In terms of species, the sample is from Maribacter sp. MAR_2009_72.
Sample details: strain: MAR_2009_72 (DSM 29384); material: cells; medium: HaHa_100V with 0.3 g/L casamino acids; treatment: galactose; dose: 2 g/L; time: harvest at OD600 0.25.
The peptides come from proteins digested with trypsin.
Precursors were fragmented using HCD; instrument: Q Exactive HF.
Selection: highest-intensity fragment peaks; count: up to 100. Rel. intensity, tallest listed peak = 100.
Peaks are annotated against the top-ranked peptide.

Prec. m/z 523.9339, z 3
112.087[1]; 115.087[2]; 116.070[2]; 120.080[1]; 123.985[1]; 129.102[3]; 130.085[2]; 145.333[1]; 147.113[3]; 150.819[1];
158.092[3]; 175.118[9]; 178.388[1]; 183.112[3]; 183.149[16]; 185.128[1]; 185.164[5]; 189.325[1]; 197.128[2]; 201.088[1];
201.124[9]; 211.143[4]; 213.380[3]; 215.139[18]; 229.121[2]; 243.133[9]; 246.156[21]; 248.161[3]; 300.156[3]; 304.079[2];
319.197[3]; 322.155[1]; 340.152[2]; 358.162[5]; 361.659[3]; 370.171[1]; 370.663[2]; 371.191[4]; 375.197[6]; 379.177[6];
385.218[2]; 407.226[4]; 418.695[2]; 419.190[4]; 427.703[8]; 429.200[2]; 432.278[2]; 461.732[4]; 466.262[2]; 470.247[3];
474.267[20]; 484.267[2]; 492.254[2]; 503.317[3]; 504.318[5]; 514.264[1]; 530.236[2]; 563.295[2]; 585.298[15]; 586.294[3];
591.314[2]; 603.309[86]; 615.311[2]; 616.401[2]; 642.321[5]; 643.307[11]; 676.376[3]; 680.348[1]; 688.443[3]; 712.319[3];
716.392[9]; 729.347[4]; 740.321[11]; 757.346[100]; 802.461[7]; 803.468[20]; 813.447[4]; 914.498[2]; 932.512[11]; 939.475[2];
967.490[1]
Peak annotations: 175.118 = y1, 246.156 = y2, 375.197 = y3, 474.267 = y4, 603.309 = y5, 716.392 = y6, 813.447 = y7, 407.226 = y7++, 229.121 = b2, 385.218 = b3, 514.264 = b4, 643.307 = b5, 322.155 = b5++, 757.346 = b6, 379.177 = b6++, 427.703 = b7++, 967.490 = b8, 158.092 = y1-NH3, 585.298 = y5-H2O, 740.321 = b6-NH3, 370.171 = b6-H2O++, 370.663 = b6-NH3++, 418.695 = b7-H2O++, 419.190 = b7-NH3++, 201.124 = a2, 615.311 = a5, 729.347 = a6, 183.149 = int. PI-CO, 201.088 = int. EA, 211.143 = int. PI, 215.139 = int. IE-CO, 243.133 = int. IE, 300.156 = int. VEA, 340.152 = int. EVE-H2O, 358.162 = int. EVE, 429.200 = int. EVEA, 112.087 = imm(R-NH3)
Potential peptides: {"DLREENPIEVEAR": "99%"}
Mass error: +0.3 ppm; Matched intensity: 75%; Backbone bonds with an ion: 11 of 12